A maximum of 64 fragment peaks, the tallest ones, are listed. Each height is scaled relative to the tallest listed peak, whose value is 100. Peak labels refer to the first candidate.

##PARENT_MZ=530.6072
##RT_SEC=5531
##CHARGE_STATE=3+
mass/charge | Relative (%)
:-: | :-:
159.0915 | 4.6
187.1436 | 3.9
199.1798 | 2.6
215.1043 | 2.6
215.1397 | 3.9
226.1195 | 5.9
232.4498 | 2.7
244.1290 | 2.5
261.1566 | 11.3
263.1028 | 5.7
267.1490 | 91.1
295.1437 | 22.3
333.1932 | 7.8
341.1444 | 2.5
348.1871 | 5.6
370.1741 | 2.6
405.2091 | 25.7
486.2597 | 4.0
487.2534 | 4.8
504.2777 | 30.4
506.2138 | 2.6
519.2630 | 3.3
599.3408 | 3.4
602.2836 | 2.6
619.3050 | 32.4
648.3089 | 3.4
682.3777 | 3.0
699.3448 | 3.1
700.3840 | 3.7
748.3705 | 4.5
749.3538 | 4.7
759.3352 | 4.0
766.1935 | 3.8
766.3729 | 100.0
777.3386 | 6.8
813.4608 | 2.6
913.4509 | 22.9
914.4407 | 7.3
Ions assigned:
- y2 +WK, 333.1932
- y4 +AD, 519.2630
- y5 +E, 648.3089
- y6 +E, 777.3386
- b2 +DK, 244.1290
- b4 +EL, 486.2597
- b5 +L, 599.3408
- b6 +T, 700.3840
- b7 +L, 813.4608
- y6-H2O, 759.3352
- b2-H2O, 226.1195
- b6-H2O, 682.3777
- Imm-W, 159.0915
Rank 1: DKELLTLEEADWK (probable, 90%)
Mods: none
Molecular formula: C71H112N16O25
Monoisotopic mass: 1588.7985 Da
Matched intensity: 12%
Bonds covered: 8 of 12
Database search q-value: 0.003
Species: Mus musculus
Measured neutral mass: 1588.800 Da
Residues the ladder does not order: D1-K2, E3-L4, A10-D11, W12-K13

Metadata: Sample origin: Mus musculus. Proteolytic enzyme: trypsin. How were the spectra acquired? On Orbitrap Exploris 480, using HCD.